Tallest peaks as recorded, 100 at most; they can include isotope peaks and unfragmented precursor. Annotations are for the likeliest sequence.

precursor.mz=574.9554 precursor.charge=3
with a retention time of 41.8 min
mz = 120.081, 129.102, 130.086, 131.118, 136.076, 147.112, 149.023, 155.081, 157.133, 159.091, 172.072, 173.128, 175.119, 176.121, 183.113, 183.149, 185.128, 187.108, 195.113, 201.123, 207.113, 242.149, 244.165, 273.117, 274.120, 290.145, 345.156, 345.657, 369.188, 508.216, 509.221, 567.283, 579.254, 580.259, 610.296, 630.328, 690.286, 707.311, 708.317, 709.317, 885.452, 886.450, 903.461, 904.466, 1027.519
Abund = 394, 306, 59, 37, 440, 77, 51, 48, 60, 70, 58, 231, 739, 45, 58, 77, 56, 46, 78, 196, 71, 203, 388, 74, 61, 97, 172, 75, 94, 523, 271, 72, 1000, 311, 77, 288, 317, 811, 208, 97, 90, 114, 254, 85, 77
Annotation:
173.13  int. SI-28
175.12  y1
176.12  y1 isotope
183.11  int. SI-18
187.11  int. VS
201.12  int. SI
242.15  int. LQ
273.12  y2-17
290.15  y2
345.16  y6-18^2+
345.66  y6-18^2+ isotope
508.22  y4
509.22  y4 isotope
579.25  y5
580.26  y5 isotope
630.33  b5
690.29  y6-17
707.31  y6
708.32  y6 isotope
709.32  y6 2nd isotope
885.45  b8-18
903.46  b8
904.47  b8 isotope
Ranked matches:
* KLQEMVSSIQASMDR | 0.99
Modifications: none; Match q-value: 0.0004; Residues whose order the peaks leave open: K1-M5, V6-S8, S12-M13

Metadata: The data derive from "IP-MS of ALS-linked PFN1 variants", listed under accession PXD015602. Species sampled: Homo sapiens. Recorded for this sample: extract: immunoprecipitation of PFN1; genotype: wild-type PFN1. Protease for the digest: trypsin. Instrument = Q Exactive; fragmentation = HCD.